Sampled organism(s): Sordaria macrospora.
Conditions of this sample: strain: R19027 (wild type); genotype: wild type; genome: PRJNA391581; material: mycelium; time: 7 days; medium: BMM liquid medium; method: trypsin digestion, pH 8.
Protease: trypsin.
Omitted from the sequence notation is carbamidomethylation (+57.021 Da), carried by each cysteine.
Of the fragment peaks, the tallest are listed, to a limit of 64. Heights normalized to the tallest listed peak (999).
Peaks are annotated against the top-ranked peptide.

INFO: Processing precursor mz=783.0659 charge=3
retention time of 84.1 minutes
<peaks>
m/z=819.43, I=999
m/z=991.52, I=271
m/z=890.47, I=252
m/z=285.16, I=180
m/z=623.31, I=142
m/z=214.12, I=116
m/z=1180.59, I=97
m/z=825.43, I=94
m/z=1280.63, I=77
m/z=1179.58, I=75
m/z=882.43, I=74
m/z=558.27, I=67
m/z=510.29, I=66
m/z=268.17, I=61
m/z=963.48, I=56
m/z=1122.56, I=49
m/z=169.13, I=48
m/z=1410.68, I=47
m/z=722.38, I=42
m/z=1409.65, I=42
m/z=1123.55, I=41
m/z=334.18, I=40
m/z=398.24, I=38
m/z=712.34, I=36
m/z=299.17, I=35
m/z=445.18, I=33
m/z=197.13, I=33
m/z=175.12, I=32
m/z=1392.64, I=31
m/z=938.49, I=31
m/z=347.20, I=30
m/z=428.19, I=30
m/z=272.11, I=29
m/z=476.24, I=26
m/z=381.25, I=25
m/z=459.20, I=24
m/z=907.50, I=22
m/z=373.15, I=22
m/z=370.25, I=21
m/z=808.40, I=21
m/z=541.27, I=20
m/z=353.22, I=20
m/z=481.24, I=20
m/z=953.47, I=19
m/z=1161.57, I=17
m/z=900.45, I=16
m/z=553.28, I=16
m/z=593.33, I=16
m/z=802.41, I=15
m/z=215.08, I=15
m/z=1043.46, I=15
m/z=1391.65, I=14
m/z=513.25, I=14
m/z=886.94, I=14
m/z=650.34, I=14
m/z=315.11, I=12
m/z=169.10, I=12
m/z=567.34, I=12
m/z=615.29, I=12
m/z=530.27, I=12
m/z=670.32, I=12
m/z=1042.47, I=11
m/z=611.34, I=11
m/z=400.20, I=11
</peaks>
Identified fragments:
175.12	y(1) +R
347.20	y(3) +TA
476.24	y(4) +E
623.31	y(5) +F
722.38	y(6) +V
819.43	y(7) +P
890.47	y(8) +A
991.52	y(9) +T
1122.56	y(10) +M
1179.58	y(11) +G
1280.63	y(12) +T
214.12	b(2) +VN
285.16	b(3) +A
398.24	b(4) +L
558.27	b(5) +C
712.34	b(7) +PG
825.43	b(8) +L
802.41	y(7)-NH3
1161.57	y(11)-H2O
1391.65	y(13)-H2O
1392.64	y(13)-NH3
886.94	y(17)-NH3²⁺
808.40	b(8)-NH3
370.25	a(4)
169.10	internal AP
169.13	internal PV-CO
197.13	internal PV
268.17	internal PGL
299.17	internal NAL
315.11	internal CPG
381.25	internal PGLI
428.19	internal LCPG
459.20	internal NALC
510.29	internal PGLIE
611.34	internal PGLIET
Leading candidate: VNALCPGLIETGMTAPVFETAR
Est. probability: 99%
Molecular formula: C102H167N27O32S2
Error: +2.0 ppm
Matched intensity: 79%
Bonds covered: 17 of 21
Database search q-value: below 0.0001